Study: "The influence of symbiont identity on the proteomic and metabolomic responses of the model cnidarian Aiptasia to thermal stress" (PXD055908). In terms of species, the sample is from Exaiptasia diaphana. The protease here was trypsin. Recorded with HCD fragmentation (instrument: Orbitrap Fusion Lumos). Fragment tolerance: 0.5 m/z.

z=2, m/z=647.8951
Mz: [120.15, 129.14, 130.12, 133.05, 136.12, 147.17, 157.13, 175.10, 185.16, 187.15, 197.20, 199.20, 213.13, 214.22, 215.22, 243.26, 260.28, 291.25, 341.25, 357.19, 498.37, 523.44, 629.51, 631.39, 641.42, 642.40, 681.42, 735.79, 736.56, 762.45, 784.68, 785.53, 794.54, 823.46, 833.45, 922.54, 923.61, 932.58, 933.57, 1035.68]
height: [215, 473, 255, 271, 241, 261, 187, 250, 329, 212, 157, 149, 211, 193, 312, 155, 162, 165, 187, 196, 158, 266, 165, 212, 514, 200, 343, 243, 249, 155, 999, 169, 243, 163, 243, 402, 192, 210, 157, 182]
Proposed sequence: (cam)-RVPAEAIQLLK
Certainty: likely
Competing matches: RVPAE(cam)AIQLLK (unlikely)
Positional isomers that this scan does not fully resolve.
Assigned peaks (top candidate): 129.14 y1-H2O, 922.54 b8, 681.42 b6, 147.17 y1, 794.54 b7, 214.22 b1, 923.61 b8 13C, 341.25 b6²⁺, 1035.68 b9, 260.28 y2, 243.26 y2-NH3